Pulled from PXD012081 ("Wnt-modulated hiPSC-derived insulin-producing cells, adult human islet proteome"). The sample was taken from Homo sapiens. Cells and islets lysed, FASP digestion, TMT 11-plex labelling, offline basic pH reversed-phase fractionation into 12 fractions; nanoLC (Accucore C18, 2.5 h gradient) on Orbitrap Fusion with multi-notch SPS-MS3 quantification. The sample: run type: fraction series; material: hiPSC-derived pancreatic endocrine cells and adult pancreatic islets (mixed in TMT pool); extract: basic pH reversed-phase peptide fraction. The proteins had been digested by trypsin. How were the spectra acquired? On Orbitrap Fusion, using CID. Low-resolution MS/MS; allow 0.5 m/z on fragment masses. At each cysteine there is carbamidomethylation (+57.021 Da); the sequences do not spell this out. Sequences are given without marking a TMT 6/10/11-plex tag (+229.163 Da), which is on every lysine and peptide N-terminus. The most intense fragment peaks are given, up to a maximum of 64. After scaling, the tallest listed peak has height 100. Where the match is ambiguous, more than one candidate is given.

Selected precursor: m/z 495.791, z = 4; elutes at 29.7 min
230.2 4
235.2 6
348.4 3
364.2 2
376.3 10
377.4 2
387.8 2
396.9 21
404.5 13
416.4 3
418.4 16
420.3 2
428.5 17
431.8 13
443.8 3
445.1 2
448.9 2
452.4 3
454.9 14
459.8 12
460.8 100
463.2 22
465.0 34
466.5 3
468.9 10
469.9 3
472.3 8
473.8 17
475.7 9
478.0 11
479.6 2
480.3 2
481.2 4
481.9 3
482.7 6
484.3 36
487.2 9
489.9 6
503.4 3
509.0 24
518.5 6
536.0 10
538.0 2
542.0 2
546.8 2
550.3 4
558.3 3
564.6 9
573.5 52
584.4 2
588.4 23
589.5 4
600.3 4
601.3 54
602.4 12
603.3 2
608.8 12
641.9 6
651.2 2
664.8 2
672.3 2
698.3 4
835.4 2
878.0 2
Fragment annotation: 376.3 y1, 588.4 y3, 509.0 y5++, 641.9 y7++, 428.5 y7+++, 460.8 y8+++, 472.3 b2, 601.3 b3, 698.3 b4, 835.4 b5, 418.4 b5++, 482.7 b6++, 518.5 b7++, 465.0 b8+++, 536.0 b10+++, 564.6 y6-H2O++, 473.8 b6-H2O++ or y4++, 573.5 y6++ or a3, 377.4 y1 iso1, 589.5 y3 iso1, 602.4 b3 iso1
Candidate sequences:
* IEEPHEAKPDK, probability 0.99
Formula: C80[13C]12H149N18[15N]3O26
Protein match: Microtubule-associated protein 2 (MAP2, P11137)
Position in protein: 368-378
Species: Homo sapiens
Measured neutral mass: 1979.135 Da
Residues the ladder does not order: I1-E2, P9-D10